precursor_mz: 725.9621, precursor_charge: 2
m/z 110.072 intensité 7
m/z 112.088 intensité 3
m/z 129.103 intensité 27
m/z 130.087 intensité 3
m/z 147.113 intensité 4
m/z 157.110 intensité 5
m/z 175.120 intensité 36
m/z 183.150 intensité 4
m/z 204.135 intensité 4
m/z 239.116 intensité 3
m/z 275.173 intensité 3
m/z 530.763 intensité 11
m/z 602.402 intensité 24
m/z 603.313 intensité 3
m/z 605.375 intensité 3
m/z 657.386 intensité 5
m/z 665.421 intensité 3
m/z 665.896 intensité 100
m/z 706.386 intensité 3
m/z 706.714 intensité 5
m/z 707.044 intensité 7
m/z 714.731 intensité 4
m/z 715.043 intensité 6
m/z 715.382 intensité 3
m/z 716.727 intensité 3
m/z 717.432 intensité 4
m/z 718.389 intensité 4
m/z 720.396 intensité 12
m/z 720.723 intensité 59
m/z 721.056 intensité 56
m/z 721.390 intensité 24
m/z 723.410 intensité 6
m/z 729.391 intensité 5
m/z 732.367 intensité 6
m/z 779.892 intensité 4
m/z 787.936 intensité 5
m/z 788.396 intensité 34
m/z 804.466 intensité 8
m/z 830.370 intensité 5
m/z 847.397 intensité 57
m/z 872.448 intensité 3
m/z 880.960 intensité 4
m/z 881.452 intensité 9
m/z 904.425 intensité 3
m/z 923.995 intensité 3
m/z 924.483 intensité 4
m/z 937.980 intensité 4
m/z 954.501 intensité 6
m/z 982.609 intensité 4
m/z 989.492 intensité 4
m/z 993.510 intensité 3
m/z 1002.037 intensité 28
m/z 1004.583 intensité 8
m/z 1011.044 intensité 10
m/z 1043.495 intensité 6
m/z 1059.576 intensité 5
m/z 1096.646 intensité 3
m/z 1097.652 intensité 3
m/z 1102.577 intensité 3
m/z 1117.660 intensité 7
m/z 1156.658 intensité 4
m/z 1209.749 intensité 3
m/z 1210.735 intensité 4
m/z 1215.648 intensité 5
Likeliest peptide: LKLNPIREVLAGK
Confidence: 0.90
Chemical formula: C66H119N19O17 | Intensity explained: 8% | Measured neutral mass: 1449.910 Da | Order not shown by the fragments: L1-K2, P5-L10
Annotated peaks: [(129.103, "y1-H2O"), (147.113, "y1"), (982.609, "y9"), (204.135, "y2"), (275.173, "y3"), (1097.652, "y10 isotope"), (1096.646, "y10"), (112.088, "Imm-R-NH3"), (130.087, "y1-NH3"), (605.375, "y11^2+")]
Probably mixed in: RIFGEEDGRISLSDVSIKR, charge 3, m/z 726.40; its peaks: y1 175.120, y5 602.402, y6 717.432, b6 732.367, y7 804.466, b7 847.397, b8 904.425, y9 1004.583, y10 1117.660

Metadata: organism=Desulfofundulus sp. TPOSR. Conditions of this sample: strain: TPOSR (DSM 110707); genome: GCF_011393055.1; material: cells; treatment: lactate (20 mM) as electron donor; time: mid-exponential phase. Digest: trypsin. The measurements used Orbitrap Exploris 480 as the mass spectrometer and HCD for fragmentation.